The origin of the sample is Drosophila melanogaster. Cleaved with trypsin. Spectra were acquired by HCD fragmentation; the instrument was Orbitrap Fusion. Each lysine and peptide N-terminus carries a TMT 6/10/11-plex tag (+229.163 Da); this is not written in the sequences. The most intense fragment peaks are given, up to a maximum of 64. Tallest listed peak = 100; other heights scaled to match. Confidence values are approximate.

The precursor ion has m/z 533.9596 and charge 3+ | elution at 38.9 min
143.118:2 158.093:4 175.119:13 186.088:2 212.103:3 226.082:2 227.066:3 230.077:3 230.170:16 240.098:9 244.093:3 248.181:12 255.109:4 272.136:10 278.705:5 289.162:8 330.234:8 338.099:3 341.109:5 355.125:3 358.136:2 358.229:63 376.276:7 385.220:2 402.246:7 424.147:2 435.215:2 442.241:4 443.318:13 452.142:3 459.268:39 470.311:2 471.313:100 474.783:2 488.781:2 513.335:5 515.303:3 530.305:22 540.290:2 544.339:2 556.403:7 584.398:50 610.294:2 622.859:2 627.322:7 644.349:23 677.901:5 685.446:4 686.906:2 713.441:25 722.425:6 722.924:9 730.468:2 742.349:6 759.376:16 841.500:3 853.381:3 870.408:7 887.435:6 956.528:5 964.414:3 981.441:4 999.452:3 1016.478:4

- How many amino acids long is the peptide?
  Peptide length = 12 residues.

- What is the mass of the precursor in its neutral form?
  1598.857 Da, where the mass equals 3 times (m/z − 1.00728).

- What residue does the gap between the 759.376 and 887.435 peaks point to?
  Observed 128.059, residue mass 128.059, matched to glutamine (Q).

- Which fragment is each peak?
  158.093  y1-NH3
175.119  y1
186.088  NA internal
230.077  DN internal
230.170  whole tag
244.093  QD internal
272.136  y2-NH3
289.162  y2
330.234  a1
358.136  QDN internal
358.229  b1
385.220  y3-NH3
402.246  y3
435.215  y8-H2O^2+
442.241  y4-NH3
443.318  a2
459.268  y4
471.313  b2
530.305  y5
556.403  a3
584.398  b3
627.322  y6-NH3
644.349  y6
685.446  a4
713.441  b4
742.349  y7-NH3
759.376  y7
841.500  b5
870.408  y8-NH3
887.435  y8
956.528  b6
999.452  y9-NH3
1016.478  y9

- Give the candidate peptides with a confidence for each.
  QLIEQDNAGLNR [0.99]

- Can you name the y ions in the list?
  y1, y2, y3, y4, y5, y6, y7, y8 and y9.